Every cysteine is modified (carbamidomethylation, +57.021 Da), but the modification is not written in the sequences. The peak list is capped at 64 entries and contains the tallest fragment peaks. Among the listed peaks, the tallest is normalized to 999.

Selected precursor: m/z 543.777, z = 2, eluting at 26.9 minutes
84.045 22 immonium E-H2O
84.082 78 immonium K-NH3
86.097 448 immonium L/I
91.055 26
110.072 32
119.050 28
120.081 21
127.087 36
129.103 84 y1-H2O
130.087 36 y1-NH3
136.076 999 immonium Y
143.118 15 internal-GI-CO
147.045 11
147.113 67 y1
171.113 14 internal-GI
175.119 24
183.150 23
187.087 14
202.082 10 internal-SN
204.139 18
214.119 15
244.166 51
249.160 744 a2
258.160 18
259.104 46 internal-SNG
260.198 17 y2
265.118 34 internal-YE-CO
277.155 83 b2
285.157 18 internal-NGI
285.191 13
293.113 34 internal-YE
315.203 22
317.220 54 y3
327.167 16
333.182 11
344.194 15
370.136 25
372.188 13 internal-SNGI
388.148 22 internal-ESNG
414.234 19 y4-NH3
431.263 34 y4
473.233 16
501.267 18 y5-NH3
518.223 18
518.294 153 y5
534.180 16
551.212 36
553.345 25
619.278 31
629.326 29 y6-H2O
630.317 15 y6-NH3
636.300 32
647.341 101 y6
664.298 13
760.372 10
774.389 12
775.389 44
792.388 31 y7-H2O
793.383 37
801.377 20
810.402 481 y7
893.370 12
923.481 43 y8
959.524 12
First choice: YIYESNGIK
Chance of being right: 99%
Close rivals: none in contention
Modifications: none; Elemental formula: C50H75N11O16; Theoretical neutral mass: 1085.5393 Da; Bond coverage: 8 of 8; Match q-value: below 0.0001; Protein: Uncharacterized protein (FUG_LOCUS580702, A0A2H3FWL2); Precursor neutral mass: 1085.539 Da; Stretches of unproven order: none

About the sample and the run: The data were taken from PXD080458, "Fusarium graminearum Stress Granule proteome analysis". Organism: Fusarium graminearum. Proteolysis was carried out with trypsin. For these measurements the instrument was Q Exactive.